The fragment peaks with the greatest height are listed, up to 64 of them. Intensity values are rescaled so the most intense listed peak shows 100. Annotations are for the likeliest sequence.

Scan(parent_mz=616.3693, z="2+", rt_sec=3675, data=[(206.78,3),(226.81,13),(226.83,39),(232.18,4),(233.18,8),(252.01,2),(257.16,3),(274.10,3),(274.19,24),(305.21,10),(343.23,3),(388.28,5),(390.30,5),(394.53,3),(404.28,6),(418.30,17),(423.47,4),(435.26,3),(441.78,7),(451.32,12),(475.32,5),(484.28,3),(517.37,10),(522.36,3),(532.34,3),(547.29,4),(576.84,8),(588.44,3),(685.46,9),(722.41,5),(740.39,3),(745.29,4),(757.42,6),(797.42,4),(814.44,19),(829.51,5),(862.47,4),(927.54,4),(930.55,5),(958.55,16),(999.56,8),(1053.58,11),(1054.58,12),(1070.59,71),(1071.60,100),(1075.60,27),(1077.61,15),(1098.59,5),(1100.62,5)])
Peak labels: 274.19 is y2; 547.29 is y5; 757.42 is y7; 814.44 is y8; 418.30 is b1; 475.32 is b2; 685.46 is b4; 829.51 is b6; 958.55 is b7; 257.16 is y2-NH3; 740.39 is y7-NH3; 797.42 is y8-NH3; 390.30 is a1; 274.10 is internal SGE; 305.21 is cleaved tag
Proposed sequence: [+304.2071]-LGPLSGEVR - 0.99
Chemical formula: C48[13C]7H95N13[15N]2O16
Monoisotopic mass: 1230.7257 Da
Matched intensity: 24%
Backbone bonds with an ion: 5 of 8

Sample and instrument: Protein cleavage by trypsin. MS instrument: Orbitrap Fusion Lumos.